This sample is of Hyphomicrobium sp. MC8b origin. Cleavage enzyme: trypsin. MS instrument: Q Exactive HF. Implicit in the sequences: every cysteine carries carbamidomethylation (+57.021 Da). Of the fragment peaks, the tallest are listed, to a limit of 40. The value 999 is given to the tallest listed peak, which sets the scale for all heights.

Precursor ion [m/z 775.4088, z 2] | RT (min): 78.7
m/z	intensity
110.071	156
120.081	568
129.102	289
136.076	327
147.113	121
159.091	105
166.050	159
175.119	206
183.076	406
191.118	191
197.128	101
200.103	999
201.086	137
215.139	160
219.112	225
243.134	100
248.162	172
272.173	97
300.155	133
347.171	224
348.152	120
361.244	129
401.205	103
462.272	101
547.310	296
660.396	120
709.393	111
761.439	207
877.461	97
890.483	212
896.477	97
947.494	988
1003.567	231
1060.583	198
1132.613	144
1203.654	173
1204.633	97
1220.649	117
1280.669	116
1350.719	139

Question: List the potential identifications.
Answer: AQFAELETLGELTK
Chance of being right: 0.99
Alternative assignments: none

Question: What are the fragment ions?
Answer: [(147.113, "y1"), (248.162, "y2"), (361.244, "y3"), (547.310, "y5"), (660.396, "y6"), (761.439, "y7"), (890.483, "y8"), (1003.567, "y9"), (1132.613, "y10"), (1203.654, "y11"), (1350.719, "y12"), (200.103, "b2"), (347.171, "b3"), (129.102, "y1-H2O"), (183.076, "b2-NH3"), (191.118, "int FA-CO"), (197.128, "int TL-H2O"), (201.086, "int AE"), (215.139, "int TL"), (219.112, "int FA"), (243.134, "int EL"), (300.155, "int LGE"), (348.152, "int FAE"), (401.205, "int ETLG"), (120.081, "immonium F")]

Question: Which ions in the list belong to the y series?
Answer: y1, y2, y3, y5, y6, y7, y8, y9, y10, y11 and y12.